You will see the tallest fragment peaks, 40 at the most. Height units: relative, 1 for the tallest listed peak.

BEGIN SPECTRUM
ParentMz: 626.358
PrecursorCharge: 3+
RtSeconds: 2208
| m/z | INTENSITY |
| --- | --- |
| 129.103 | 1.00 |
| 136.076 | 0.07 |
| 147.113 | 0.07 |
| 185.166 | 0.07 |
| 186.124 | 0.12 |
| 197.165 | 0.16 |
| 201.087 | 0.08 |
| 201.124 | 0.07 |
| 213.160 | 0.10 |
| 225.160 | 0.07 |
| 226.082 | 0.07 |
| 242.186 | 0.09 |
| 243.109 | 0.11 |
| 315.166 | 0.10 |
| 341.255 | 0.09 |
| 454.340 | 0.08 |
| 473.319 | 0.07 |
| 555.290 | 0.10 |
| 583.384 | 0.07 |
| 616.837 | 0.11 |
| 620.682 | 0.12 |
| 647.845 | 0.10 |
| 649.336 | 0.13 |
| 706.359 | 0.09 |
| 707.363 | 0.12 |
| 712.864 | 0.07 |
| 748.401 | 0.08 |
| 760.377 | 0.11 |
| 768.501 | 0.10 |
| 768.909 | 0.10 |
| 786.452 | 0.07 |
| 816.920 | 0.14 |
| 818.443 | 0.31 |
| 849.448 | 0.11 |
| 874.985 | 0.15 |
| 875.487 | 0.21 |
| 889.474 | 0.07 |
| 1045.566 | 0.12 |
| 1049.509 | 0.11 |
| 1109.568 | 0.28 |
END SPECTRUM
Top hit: KIVIEGKPYTVNLM(+15.99)QK - 99%
Chemical formula: C85H145N21O24S
Explained intensity: 67%
Bonds covered: 10 of 15
Organism: Homo sapiens
Marked peaks:
  129.103 y1-H2O
  818.443 y14^2+
  1109.568 y9
  875.487 y15^2+ M+1
  874.985 y15^2+
  649.336 y5
  620.682 parent-NH3^3+
  1045.566 y9-CH4SO
  849.448 y7
  315.166 int. EGK
  768.909 y13^2+
  768.501 b7
  647.845 y11^2+
  555.290 y9^2+
  242.186 b2
  341.255 b3
  748.401 y6
  454.340 b4
  136.076 Y immonium
  583.384 b5
  147.113 y1
  225.160 b2-NH3

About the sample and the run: Sample species: Homo sapiens. Fragment ions were generated by HCD.